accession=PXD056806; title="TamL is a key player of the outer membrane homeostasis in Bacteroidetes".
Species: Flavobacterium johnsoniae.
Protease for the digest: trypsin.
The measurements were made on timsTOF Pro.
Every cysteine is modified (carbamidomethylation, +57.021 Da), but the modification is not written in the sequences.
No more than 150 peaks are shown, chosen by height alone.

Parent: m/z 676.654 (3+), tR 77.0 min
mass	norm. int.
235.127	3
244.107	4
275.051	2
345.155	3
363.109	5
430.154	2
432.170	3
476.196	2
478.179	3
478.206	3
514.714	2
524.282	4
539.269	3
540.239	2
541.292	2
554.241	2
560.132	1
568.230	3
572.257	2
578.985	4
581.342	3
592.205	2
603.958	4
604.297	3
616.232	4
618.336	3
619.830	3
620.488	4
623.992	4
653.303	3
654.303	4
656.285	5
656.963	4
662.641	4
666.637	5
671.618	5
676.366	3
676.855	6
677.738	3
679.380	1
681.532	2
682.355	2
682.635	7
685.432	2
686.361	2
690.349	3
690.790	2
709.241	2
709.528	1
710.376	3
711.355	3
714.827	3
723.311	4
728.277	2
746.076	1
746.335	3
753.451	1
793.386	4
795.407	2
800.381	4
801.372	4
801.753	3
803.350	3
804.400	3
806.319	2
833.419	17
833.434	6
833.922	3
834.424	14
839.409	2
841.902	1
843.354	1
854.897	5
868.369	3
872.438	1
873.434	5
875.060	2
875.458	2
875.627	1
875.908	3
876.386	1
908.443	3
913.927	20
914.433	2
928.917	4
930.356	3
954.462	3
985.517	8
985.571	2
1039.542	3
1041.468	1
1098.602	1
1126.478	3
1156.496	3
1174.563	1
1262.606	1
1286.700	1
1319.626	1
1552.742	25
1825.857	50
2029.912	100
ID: AMCLSDDHILWFGTFSK
Probability correct: 0.99
Calculated monoisotopic mass: 2026.9281 Da | Explained intensity: 25% | Cleavages seen: 8 of 16 | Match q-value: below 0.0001 | Protein match: histidine kinase (SAMN05444388_11269, A0A1M5TWZ3) | Location: 441-457 | Organism: Flavobacterium johnsoniae | Measured neutral mass: 2026.940 Da | Order not shown by the fragments: A1-M2, S5-D7, F12-K17
Peak identities: y6 (686.36), y7 (872.44), y8 (985.52), y9 (1098.60), y10(2+) (618.34), y13 (1552.74), y14(2+) (833.42), y15 (1825.86), b3 (363.11), b4 (476.20), b8 (930.36), b10 (1156.50), y9-17(2+) (541.29), y14(2+)+i (833.92)